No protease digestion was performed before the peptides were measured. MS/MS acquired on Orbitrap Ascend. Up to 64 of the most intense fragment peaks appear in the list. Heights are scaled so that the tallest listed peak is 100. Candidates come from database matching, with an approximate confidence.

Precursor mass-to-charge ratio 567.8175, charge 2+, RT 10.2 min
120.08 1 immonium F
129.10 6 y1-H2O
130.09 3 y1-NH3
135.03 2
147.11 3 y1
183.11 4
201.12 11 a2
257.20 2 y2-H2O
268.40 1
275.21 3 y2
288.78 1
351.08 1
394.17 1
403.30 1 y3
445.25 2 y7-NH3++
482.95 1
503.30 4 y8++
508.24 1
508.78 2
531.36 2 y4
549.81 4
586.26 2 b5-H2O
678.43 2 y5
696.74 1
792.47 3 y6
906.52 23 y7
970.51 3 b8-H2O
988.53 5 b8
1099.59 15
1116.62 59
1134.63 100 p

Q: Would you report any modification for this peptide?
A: No.

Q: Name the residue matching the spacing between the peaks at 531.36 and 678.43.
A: Subtraction gives 147.07, which matches the residue mass of phenylalanine (F) (147.07).

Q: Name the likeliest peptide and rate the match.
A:
- EVNNFQKKK (0.99)

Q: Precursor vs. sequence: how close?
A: The mass error is +1.0 ppm, as the calculated m/z is 567.8169.

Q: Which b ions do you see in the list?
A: b8.